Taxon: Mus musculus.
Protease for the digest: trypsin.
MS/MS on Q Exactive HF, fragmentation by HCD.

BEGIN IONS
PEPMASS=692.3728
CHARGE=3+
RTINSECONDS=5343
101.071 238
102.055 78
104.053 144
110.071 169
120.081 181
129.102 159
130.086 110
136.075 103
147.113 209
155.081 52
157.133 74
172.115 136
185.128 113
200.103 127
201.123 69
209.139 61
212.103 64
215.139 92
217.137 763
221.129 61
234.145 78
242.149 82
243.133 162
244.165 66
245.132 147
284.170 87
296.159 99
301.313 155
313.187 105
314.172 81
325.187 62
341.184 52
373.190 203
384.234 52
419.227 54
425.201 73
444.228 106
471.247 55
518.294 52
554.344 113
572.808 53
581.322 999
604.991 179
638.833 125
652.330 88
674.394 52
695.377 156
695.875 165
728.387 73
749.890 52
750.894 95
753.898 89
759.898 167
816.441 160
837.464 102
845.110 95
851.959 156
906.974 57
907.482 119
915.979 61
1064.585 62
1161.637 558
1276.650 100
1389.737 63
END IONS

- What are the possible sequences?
  MIQALELDPNLYRVGQSK (firm, 99%)

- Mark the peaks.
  {"imm(Q)": 101.07, "imm(E)": 102.06, "imm(M)": 104.05, "y1-H2O": 129.10, "y1-NH3": 130.09, "imm(Y)": 136.08, "y1": 147.11, "int AL-CO": 157.13, "int AL": 185.13, "int QA": 200.10, "int PN": 212.10, "int LE-CO": 215.14, "a2": 217.14, "y2": 234.15, "int IQ": 242.15, "int LE": 243.13, "b2": 245.13, "int ALE-H2O": 296.16, "int IQA": 313.19, "int ALE": 314.17, "int PNL": 325.19, "b3": 373.19, "y4": 419.23, "b4": 444.23, "int LELD": 471.25, "y5": 518.29, "y10-NH3^2+": 572.81, "y10^2+": 581.32, "y11^2+": 638.83, "y6": 674.39, "y12^2+": 695.38, "y12^2+ isotope": 695.88, "y13-H2O^2+": 750.89, "y13^2+": 759.90, "y14^2+": 816.44, "y7": 837.46, "y15^2+": 851.96, "y16-NH3^2+": 907.48, "y9": 1064.59, "y10": 1161.64, "y12": 1389.74}

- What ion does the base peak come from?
  The ion at m/z 581.322 is y10^2+, corresponding to the last 10 residues (PNLYRVGQSK), charge 2+.

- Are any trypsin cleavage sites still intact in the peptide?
  1 missed, following R13.

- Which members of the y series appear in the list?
  y1, y2, y4, y5, y6, y7, y9, y10, y11, y12, y13, y14 and y15.